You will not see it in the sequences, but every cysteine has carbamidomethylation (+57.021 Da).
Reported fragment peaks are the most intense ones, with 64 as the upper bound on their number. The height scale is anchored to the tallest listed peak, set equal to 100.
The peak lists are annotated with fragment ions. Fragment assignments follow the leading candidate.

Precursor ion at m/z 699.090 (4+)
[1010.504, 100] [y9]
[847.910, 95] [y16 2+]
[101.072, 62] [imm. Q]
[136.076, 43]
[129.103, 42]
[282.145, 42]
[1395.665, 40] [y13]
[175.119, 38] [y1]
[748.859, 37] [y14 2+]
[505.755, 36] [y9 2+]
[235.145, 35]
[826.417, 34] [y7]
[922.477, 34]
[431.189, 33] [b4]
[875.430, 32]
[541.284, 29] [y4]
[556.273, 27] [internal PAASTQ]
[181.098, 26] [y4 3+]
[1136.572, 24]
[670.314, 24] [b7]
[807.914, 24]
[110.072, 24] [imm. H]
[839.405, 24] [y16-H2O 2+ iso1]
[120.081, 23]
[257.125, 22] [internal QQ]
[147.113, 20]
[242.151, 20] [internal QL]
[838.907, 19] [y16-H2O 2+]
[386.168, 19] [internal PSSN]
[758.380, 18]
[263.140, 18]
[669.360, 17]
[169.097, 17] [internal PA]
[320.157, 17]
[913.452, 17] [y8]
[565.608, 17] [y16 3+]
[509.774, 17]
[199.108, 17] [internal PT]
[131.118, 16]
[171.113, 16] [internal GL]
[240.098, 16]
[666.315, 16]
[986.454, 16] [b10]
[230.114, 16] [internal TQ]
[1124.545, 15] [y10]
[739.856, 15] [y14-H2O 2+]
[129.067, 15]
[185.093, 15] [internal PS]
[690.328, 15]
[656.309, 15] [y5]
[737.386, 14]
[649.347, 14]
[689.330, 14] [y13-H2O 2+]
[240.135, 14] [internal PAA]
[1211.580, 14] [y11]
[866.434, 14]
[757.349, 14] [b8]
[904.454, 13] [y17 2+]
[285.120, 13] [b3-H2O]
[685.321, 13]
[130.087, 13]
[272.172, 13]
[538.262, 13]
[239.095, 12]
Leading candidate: SSQQPAASTQLPTTPSSNPSGLN[Deamidated]QHTR
Estimated probability: 95%
Modifications: deamidation on N23 | Molecular formula: C114H185N37O45 | Backbone bonds with an ion: 15 of 26 | Organism: Homo sapiens

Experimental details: The biological source of the sample is Homo sapiens. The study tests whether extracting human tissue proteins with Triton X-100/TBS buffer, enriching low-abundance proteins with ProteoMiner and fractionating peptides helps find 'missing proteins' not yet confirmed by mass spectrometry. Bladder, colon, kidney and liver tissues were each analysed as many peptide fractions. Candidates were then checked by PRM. Recorded for this sample: material: bladder tissue; method: LC-MS/MS, Q Exactive HF. Cleaved with trypsin. These are HCD spectra.